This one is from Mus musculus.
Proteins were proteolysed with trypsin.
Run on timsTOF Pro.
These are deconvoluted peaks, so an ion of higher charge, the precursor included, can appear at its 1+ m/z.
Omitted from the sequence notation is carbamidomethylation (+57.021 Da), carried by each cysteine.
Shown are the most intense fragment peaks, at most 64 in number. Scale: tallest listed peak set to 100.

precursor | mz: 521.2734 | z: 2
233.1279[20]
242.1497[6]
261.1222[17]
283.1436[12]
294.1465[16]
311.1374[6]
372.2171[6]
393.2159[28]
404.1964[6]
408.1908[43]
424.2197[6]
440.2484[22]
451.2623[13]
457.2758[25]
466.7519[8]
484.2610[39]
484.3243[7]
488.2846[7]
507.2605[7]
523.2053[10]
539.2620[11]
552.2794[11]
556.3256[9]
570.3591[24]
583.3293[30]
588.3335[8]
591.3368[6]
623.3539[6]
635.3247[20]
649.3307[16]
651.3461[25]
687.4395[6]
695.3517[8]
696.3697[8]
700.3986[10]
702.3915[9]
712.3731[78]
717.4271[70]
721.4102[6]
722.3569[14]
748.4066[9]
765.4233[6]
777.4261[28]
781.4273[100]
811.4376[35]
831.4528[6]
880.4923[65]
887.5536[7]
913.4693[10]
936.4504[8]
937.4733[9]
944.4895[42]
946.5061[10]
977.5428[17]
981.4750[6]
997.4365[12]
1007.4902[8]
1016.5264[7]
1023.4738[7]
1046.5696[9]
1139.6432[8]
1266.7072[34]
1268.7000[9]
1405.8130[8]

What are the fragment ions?
a2 at 233.1279, b2 at 261.1222, y2 at 294.1465, y3 at 393.2159, b3 at 408.1908, internal-YFI at 424.2197, y4-CH4SO at 457.2758, internal-FIQV at 488.2846, internal-YFIQ at 552.2794, y5-CH4SO at 570.3591, b5 at 649.3307, y6-CH4SO at 717.4271, b6 at 748.4066, y6 at 781.4273, y7-CH4SO at 880.4923, y7 at 944.4895

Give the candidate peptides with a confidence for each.
PYFIQVM(ox)K (98%)

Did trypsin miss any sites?
No.

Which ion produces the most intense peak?
m/z 781.4273 is y6: the last 6 residues (FIQVMK), charge 1+.

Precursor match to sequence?
By calculation the m/z is 521.2755, which means an error of -4.1 ppm.